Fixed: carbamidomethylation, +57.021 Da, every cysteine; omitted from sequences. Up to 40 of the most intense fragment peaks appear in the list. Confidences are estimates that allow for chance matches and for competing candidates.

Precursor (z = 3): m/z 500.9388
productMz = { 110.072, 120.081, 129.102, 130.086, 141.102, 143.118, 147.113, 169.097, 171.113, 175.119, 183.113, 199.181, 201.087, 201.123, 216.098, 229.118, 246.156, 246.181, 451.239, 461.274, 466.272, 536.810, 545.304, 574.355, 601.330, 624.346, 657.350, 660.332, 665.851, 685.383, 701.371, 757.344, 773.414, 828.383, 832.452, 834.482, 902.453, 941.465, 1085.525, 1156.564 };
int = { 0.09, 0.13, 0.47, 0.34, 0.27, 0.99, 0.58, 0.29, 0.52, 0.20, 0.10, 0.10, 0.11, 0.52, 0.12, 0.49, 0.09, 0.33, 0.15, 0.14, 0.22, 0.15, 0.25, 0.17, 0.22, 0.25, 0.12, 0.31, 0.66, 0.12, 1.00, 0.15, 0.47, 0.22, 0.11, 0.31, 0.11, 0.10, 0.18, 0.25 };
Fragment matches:
y1 +K	147.113
y2 +V	246.181
y4 +SQ	461.274
y5 +I	574.355
y9^2	536.810
y10^2 +E	601.330
y11^2 +E	665.851
y12^2 +A	701.371
b2 +VA	171.113
y1-18	129.102
y1-17	130.086
a2	143.118
internal IS-18	183.113
internal AE	201.087
internal IS	201.123
internal SQ	216.098
internal LD	229.118
Peptide: VAEENRLDISQVK
Est. probability: 99%
Alternatives: none in contention
Modifications: none
Precursor error: +0.1 ppm
Bonds covered: 8 of 12
Protein's organism: Myxococcus xanthus
Neutral mass: 1499.795 Da
Order not shown by the fragments: N5-D8, S10-Q11

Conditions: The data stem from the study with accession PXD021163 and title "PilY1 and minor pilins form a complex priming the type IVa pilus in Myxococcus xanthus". The sample material stems from Myxococcus xanthus DK 1622. Sample details: strain: DK1622 derivative. Enzyme: trypsin. Measurements were performed with Q Exactive as the instrument.